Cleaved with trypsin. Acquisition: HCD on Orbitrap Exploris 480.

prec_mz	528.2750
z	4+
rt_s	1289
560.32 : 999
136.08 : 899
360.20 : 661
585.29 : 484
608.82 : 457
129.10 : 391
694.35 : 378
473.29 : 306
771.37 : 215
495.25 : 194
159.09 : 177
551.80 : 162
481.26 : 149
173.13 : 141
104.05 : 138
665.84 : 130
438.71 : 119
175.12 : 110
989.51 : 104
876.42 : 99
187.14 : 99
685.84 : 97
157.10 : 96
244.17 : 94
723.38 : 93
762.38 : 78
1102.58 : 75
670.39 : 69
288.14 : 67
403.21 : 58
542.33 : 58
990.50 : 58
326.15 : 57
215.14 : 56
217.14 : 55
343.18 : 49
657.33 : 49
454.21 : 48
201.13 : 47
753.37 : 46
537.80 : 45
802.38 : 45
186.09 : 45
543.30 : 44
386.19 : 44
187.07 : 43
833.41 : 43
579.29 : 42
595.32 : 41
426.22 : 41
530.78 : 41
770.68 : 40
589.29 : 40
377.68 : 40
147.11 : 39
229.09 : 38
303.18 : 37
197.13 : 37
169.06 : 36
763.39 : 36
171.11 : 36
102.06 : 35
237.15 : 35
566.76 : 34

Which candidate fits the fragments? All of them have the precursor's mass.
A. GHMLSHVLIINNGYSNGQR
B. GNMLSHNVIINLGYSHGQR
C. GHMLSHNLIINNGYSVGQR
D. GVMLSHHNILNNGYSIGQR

Answer: D

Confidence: 0.99
Annotated peaks: 560.32 y5 | 136.08 imm. Y | 360.20 y3 | 608.82 b11 2+ | 129.10 a2 | 694.35 b13 2+ | 473.29 y4 | 495.25 b9 2+ | 551.80 b10 2+ | 173.13 internal LS-CO | 104.05 imm. M | 665.84 b12 2+ | 438.71 b8 2+ | 175.12 y1 | 989.51 b9 | 876.42 b8 | 685.84 b13-NH3 2+ | 157.10 b2 | 723.38 y6 | 762.38 b7 | 1102.58 b10 | 288.14 b3 | 343.18 y3-NH3 | 657.33 b12-NH3 2+ | 201.13 internal LS | 186.09 internal GQ | 543.30 y5-NH3 | 229.09 internal NN | 303.18 y2 | 171.11 internal IG | 237.15 y4 2+